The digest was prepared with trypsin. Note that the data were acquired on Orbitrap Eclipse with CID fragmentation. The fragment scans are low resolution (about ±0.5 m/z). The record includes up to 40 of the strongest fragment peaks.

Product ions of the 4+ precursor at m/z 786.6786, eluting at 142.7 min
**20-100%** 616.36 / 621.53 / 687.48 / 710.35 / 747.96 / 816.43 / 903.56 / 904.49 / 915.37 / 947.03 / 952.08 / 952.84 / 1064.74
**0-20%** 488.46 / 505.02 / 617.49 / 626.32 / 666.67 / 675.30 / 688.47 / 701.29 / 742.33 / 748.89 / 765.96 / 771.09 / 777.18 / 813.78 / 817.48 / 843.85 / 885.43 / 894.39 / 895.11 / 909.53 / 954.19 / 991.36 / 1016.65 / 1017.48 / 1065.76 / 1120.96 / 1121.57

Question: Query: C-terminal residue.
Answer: R = arginine.

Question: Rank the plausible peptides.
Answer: (+304.21)-LTDNIFLEVLHSTDPQLSEAQSILR - very high

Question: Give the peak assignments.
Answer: b14(2+) (952.08); b16(2+) (1064.74); y8 (903.56); y8 isotope (904.49); y6 (687.48); y5 (616.36); y11(2+) (621.53); y7 (816.43); b7 or b17(2+) (1121.57); b12(2+) (843.85); y8-H2O or b13-H2O(2+) (885.43); y6 isotope (688.47); y5 isotope (617.49); y9 (1016.65); y4 (488.46); b13(2+) (894.39); y7 isotope (817.48); y9 isotope (1017.48); y24(3+) (909.53)

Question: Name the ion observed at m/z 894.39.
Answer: The identity of the m/z 894.39 peak is b13(2+): the first 13 residues (LTDNIFLEVLHST), charge 2+.